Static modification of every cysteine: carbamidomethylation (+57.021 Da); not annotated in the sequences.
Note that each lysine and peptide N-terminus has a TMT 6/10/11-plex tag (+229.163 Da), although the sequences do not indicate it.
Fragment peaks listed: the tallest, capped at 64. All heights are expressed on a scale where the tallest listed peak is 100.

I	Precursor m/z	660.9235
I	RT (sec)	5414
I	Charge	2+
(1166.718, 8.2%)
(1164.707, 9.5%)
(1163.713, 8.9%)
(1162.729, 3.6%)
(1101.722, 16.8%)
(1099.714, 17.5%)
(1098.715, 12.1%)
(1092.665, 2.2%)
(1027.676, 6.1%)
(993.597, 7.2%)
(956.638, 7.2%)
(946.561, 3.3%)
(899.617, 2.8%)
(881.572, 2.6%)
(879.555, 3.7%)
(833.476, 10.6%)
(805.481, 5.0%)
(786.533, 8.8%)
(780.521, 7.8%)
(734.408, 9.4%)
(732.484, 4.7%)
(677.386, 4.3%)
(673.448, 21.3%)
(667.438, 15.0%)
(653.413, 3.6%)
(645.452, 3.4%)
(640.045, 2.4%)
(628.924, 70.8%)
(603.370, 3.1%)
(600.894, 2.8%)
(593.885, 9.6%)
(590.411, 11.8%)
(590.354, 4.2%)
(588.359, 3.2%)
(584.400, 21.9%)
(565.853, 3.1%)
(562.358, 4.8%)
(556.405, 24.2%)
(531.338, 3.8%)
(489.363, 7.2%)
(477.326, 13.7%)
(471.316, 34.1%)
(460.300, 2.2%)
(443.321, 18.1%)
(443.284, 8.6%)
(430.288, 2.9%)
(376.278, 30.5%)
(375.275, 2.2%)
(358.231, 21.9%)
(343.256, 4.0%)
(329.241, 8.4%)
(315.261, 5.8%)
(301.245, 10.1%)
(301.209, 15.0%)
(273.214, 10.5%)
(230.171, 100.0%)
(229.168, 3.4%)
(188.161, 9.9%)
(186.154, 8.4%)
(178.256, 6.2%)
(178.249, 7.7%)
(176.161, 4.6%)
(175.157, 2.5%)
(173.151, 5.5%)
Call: AGLIM[Oxidation]LTK (high, 99%)
Modified residues: oxidation on M5
Chemical formula: C54[13C]8H111N11[15N]2O15S
Precursor error: +5.5 ppm
Share of listed intensity explained: 62%
Bond coverage: 7 of 7
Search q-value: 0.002
Protein's organism: Desulfitobacterium hafniense
Measured neutral mass: 1319.832 Da
What each peak is:
- 230.171: whole tag
- 273.214: a1
- 301.209: b1
- 358.231: b2
- 376.278: y1
- 443.321: a3
- 460.300: y2-NH3
- 471.316: b3
- 477.326: y2
- 556.405: a4
- 584.400: b4
- 590.411: y3
- 628.924: prec-CH4SO^2
- 667.438: b5-CH4SO
- 673.448: y4-CH4SO
- 780.521: b6-CH4SO
- 786.533: y5-CH4SO
- 881.572: b7-CH4SO
- 899.617: y6-CH4SO
- 956.638: y7-CH4SO

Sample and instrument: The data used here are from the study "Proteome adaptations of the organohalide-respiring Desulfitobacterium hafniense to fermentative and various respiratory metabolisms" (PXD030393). The sample derives from Desulfitobacterium hafniense DCB-2. For digestion, trypsin was used. The spectra come from Orbitrap Fusion Lumos, and fragmentation was by HCD.